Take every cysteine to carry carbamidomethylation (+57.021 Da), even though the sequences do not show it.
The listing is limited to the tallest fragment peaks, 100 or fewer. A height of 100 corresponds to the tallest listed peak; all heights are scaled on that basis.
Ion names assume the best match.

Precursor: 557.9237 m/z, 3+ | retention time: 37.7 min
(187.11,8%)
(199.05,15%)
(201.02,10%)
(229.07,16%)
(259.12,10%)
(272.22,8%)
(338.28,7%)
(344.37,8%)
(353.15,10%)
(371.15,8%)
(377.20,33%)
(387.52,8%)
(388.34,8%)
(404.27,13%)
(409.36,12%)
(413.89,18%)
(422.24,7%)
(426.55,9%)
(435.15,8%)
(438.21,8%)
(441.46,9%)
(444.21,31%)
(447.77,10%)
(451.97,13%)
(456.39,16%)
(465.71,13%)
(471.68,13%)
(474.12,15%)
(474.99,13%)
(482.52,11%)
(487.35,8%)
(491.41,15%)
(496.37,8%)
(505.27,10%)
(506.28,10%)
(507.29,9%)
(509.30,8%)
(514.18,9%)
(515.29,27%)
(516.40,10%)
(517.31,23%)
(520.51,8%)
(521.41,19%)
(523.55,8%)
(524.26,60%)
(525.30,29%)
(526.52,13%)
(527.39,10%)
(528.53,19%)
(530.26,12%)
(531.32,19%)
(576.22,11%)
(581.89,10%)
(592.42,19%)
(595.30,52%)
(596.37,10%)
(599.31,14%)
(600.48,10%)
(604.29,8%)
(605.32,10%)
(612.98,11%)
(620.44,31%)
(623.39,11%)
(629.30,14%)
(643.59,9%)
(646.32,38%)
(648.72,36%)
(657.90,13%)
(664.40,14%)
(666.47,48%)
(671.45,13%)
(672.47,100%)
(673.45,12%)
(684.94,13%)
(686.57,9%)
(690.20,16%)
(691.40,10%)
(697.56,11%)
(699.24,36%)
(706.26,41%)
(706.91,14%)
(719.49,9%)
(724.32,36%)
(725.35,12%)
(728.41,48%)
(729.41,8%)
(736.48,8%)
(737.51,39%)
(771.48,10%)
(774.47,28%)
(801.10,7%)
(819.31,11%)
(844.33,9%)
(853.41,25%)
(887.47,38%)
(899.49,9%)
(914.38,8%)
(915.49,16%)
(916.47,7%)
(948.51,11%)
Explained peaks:
| m/z | ion |
|---|---|
| 377.20 | y3+ |
| 524.26 | y4+ |
| 595.30 | y5+ |
| 724.32 | y6+ |
| 853.41 | y7+ |
| 737.51 | y13++ |
| 199.05 | b2+ |
| 819.31 | b8+ |
| 948.51 | b9+ |
| 648.72 | b12++ |
| 699.24 | b13++ |
| 259.12 | y2-NH3+ |
| 596.37 | y5+ 13C |
| 725.35 | y6+ 13C |
Proposed sequence: VVSSTSEEEEAFTEK (99%)
Modified residues: none
Elemental formula: C70H110N16O31
Intensity explained: 23%
Backbone bonds with an ion: 7 of 14
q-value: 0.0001
Order not fixed by the main ion series: S3-E8, E14-K15

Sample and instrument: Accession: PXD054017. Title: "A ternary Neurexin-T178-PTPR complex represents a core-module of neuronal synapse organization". The study covers Mus musculus and Rattus norvegicus. Conditions of this sample: material: brain membrane fraction; genotype: NRX3 knockout; treatment: affinity purification with anti-NRX3; method: Orbitrap Elite, CID top10. Proteins were proteolysed with trypsin. MS/MS fragmentation: CID. Low-resolution MS/MS; allow 0.5 m/z on fragment masses.